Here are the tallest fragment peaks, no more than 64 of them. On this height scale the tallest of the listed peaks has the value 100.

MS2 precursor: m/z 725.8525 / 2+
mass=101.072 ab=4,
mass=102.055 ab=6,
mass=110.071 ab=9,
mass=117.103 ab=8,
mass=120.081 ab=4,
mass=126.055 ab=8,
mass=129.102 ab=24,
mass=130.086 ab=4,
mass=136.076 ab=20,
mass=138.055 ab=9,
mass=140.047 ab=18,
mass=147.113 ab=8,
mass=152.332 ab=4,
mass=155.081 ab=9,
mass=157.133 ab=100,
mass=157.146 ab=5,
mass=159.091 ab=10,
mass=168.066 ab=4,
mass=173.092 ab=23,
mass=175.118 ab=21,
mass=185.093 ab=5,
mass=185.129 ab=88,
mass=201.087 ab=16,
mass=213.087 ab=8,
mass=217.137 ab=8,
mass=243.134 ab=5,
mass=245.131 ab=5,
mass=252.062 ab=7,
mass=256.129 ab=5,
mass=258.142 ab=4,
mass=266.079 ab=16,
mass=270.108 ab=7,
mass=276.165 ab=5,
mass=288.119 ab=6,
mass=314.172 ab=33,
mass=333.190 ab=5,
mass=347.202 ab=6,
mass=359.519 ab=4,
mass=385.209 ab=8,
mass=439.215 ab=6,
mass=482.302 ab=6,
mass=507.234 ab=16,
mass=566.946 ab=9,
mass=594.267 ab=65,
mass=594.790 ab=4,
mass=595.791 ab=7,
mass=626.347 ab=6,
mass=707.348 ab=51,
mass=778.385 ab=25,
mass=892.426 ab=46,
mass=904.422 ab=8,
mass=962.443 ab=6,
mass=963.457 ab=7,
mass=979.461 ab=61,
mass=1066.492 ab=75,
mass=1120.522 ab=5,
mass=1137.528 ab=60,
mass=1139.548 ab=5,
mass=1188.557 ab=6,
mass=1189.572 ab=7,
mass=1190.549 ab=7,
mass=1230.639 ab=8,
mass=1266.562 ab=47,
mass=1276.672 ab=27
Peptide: AIEASSNALSC[+57.0215]ATR [confident, 99%]
Calculated mass: 1449.6882 Da | Precursor mass error: +1.6 ppm | Explained intensity: 71% | Bond coverage: 12 of 13 | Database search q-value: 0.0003 | Precursor neutral mass: 1449.690 Da | Order not shown by the fragments: A1-I2
Assigned peaks:
175.118	y1
276.165	y2
347.202	y3
507.234	y4
594.267	y5
707.348	y6
778.385	y7
892.426	y8
979.461	y9
1066.492	y10
1137.528	y11
1266.562	y12
185.129	b2
314.172	b3
385.209	b4
962.443	y9-NH3
157.133	a2
155.081	AT-H2O internal
173.092	AT internal
201.087	EA internal
243.134	IE internal
270.108	EAS-H2O internal
288.119	EAS internal
102.055	imm. E

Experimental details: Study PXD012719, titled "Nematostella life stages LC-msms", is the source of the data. The sample was taken from Nematostella vectensis. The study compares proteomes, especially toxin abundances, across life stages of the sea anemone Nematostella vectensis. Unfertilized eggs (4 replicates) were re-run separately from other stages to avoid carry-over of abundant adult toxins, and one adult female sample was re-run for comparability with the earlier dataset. Proteolysis: trypsin. Mass spectrometer used: Q Exactive. Note that fragments of known charge are reported as if singly charged.